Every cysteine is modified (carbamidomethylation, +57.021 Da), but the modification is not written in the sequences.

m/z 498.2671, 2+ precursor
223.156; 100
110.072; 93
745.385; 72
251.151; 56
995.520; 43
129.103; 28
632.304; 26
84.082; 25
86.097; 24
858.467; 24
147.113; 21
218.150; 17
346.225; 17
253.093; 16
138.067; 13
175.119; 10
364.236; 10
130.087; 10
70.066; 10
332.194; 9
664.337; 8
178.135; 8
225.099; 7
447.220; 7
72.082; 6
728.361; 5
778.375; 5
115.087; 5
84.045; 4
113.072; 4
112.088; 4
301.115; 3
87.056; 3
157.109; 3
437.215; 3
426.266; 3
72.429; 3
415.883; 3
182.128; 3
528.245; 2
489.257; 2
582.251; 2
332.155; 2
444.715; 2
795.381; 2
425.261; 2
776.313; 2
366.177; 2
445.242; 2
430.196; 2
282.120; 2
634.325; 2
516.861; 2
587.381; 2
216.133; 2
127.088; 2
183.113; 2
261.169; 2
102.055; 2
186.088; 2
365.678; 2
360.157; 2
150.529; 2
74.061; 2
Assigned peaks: 147.113: y1 +K; 218.150: y2 +A; 332.194: y3 +N; 447.220: y4 +D; 632.304: y6 +GQ; 745.385: y7 +I; 858.467: y8 +I; 251.151: b2 +HI; 364.236: b3 +I; 664.337: b6 +GQD; 129.103: y1-H2O; 130.087: y1-NH3; 430.196: y4-NH3; 728.361: y7-NH3; 346.225: b3-H2O; 223.156: a2; 489.257: precursor-H2O(2+); 186.088: int. GQ; 301.115: int. GQD; 84.045: immonium Q-NH3; 84.082: immonium K-NH3; 86.097: immonium L/I; 87.056: immonium N; 110.072: immonium H
Candidate: HIIGQDNAK
Probability correct: 99%
PTMs: none
Molecular formula: C42H70N14O14
Theoretical neutral mass: 994.5196 Da
Bonds covered: 7 of 8
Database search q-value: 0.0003
Measured neutral mass: 994.520 Da

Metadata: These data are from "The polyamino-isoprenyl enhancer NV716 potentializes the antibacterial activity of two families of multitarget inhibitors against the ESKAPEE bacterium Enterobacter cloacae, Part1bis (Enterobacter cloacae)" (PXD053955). Sample origin: Enterobacter cloacae. Experimental condition: strain: ATCC 23355; material: cell lysate; extract: streptavidin enrichment of click-labelled proteins. Proteolysis was carried out with trypsin. These spectra were measured on Q Exactive Plus. Where isotope peaks gave a fragment's charge, it was converted to its singly charged m/z.